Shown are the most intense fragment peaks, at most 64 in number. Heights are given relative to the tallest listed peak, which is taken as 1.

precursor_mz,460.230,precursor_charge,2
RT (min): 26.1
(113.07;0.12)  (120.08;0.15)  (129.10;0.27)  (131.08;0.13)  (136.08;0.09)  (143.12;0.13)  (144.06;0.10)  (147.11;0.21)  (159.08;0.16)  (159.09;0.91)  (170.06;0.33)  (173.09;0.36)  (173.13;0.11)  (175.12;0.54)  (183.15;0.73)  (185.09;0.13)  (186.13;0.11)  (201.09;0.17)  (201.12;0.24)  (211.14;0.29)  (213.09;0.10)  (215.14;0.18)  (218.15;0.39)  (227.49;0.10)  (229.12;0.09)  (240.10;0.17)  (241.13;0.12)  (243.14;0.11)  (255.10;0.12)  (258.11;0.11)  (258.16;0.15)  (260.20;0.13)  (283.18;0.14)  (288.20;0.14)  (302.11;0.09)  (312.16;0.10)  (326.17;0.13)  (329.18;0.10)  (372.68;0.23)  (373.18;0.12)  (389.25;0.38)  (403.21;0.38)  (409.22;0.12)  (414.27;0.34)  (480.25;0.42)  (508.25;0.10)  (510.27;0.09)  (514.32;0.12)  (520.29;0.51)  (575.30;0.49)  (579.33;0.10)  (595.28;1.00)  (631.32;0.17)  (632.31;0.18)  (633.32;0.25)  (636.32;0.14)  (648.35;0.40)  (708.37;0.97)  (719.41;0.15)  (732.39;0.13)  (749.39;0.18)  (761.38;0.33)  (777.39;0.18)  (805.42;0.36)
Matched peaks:
- 147.11: y(1)+
- 218.15: y(2)+
- 575.30: y(5)+
- 761.38: y(6)+
- 159.08: b(2)+
- 129.10: y(1)-H2O+
- 201.12: y(2)-NH3+
- 329.18: y(3)-H2O+
- 372.68: y(6)-NH3++
- 131.08: a(2)+
- 159.09: imm. W
Plausible peptides:
1. GTWDLEAK - 90%
Mods: none
Molecular formula: C41H62N10O14
Calculated mass: 918.4447 Da
Cleavages seen: 4 of 7
Protein: Gasdermin C (GSDMC, Q2KJ26)
Location: 461-468

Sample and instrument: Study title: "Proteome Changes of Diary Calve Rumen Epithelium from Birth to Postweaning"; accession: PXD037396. The sample comes from Bos taurus. The sample: strain: Holstein; material: rumen epithelium. The enzyme used for digestion was trypsin. Spectra from Q Exactive HF, fragmentation method HCD.